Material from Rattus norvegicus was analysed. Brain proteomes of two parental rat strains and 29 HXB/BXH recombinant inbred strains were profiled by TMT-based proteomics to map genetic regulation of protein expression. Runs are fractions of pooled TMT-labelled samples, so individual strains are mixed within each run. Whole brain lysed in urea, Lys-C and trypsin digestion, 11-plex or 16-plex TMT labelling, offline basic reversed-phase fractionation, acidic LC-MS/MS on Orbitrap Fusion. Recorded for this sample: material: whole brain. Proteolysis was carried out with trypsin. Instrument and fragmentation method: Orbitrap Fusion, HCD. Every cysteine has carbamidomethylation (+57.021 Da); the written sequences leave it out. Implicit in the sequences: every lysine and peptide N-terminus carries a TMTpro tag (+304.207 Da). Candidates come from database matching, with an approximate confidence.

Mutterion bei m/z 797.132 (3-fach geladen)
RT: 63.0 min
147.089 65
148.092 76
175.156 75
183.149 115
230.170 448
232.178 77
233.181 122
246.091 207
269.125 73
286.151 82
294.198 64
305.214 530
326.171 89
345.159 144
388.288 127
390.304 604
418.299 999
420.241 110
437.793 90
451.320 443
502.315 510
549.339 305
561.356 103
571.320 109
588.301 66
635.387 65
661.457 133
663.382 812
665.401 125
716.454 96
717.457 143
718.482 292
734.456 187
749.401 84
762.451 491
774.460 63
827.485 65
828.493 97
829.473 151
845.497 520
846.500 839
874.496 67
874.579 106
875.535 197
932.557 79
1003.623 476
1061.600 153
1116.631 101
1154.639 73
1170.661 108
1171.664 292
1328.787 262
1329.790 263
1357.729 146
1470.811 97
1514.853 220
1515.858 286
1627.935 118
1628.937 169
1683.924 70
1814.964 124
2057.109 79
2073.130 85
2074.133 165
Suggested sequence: IMNVIGEPIDERGPIK - 0.99
PTMs: only the fixed ones
Chemical formula: C94[13C]14H183N23[15N]4O30S
Explained intensity: 61%
Bonds covered: 12 of 15
Neutral mass: 2388.374 Da
Annotation:
  451.32 y1
  661.46 y3
  718.48 y4
  874.58 y5
  437.79 y5^2
  1003.62 y6
  502.32 y6^2
  1328.79 y9
  1514.85 y11
  1627.94 y12
  418.30 b1
  549.34 b2
  663.38 b3
  762.45 b4
  875.54 b5
  932.56 b6
  1061.60 b7
  390.30 a1
  635.39 a3
  734.46 a4
  246.09 internal MN
  286.15 internal ER
  326.17 internal PID
  345.16 internal MNV
  305.21 intact tag
  1329.79 y9 13C
  1515.86 y11 13C
  1628.94 y12 13C